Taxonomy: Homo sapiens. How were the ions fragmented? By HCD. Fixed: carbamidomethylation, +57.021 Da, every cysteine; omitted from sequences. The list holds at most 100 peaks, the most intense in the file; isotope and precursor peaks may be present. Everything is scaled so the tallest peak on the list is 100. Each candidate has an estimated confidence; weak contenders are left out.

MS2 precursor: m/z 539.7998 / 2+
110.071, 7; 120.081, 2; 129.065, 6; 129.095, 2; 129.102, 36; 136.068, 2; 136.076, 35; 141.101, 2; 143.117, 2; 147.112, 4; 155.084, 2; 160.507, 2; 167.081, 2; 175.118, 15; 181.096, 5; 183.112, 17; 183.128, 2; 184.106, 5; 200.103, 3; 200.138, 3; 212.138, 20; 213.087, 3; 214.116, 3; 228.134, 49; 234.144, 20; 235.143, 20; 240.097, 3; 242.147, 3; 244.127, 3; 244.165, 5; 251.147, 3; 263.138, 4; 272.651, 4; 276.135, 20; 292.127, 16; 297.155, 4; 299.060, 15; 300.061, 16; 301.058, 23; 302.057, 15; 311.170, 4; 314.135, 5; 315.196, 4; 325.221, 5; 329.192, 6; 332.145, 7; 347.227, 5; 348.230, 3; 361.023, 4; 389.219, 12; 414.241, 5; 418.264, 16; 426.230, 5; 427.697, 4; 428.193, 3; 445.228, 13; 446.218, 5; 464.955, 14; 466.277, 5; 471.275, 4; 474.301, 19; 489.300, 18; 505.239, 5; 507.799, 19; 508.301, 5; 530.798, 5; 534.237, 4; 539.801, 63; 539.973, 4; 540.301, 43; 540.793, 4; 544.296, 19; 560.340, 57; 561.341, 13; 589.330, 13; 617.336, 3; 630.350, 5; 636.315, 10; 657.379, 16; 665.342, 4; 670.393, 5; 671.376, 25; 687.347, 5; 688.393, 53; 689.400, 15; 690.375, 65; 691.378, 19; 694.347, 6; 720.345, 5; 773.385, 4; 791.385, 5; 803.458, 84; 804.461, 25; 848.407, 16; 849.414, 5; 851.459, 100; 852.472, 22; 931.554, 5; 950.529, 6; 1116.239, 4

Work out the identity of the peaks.
b2 = 129.065 | y1-H2O = 129.102 | imm(Y) = 136.076 | y1 = 147.112 | a3 = 200.138 | internal-AAA = 214.116 | b3 = 228.134 | y2 = 234.144 | y3 = 347.227 | y3 isotope = 348.230 | y4 = 418.264 | y8(2+) = 426.230 | y5 = 489.300 | y6 = 560.340 | y6 isotope = 561.341 | y7-H2O = 670.393 | y7-NH3 = 671.376 | y7 = 688.393 | y7 isotope = 689.400 | y8 = 851.459 | y9 = 950.529

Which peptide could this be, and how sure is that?
GAVYQAAALSK
Probability correct: 0.99

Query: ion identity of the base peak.
The ion y8 accounts for m/z 851.459: the last 8 residues (YQAAALSK), charge 1+.